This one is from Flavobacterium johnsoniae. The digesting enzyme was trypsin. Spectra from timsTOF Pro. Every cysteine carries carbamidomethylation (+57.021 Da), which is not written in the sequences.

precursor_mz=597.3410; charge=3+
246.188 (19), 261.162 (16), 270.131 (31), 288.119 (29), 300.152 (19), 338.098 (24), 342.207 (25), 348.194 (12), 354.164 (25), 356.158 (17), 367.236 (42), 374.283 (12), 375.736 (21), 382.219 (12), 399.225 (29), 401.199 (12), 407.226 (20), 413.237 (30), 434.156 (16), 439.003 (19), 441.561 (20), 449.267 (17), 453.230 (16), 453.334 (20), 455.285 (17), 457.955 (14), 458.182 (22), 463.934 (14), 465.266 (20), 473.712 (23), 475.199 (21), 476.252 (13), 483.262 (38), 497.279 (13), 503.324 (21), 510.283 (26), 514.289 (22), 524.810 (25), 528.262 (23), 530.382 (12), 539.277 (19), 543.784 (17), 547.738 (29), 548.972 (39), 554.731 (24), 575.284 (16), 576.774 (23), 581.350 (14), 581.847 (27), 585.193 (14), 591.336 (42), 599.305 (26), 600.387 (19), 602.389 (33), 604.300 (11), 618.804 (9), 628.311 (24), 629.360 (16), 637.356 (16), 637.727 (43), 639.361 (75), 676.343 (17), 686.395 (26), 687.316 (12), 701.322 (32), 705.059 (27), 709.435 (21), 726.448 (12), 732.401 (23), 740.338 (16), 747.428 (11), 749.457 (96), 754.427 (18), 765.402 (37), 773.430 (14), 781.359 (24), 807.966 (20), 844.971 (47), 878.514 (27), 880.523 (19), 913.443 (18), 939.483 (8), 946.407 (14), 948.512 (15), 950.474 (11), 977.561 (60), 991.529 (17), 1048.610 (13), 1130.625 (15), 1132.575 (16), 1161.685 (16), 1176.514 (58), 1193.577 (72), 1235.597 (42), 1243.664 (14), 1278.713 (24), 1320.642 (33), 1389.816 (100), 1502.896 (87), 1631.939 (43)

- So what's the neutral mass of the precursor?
  1789.001 Da, where the mass equals 3 times (m/z − 1.00728).

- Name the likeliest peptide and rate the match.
  TGEILDLAVEFDIVKK
Reliability: secure, 99%

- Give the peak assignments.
  288.119: b3
374.283: y3
399.225: internal DLAV
401.199: b4
455.285: internal ILDL
514.289: b5
524.810: y9(2+)
581.350: y10(2+)
591.336: precursor-H2O(3+)
602.389: y5
686.395: y12-H2O(2+)
749.457: y6
807.966: y14-NH3(2+)
844.971: y15(2+)
878.514: y7
977.561: y8
1048.610: y9
1161.685: y10
1389.816: y12
1502.896: y13
1631.939: y14

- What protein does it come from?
  Protein RecA (recA, A5FLA2), residues 273 to 288.

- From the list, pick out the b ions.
  b3, b4 and b5.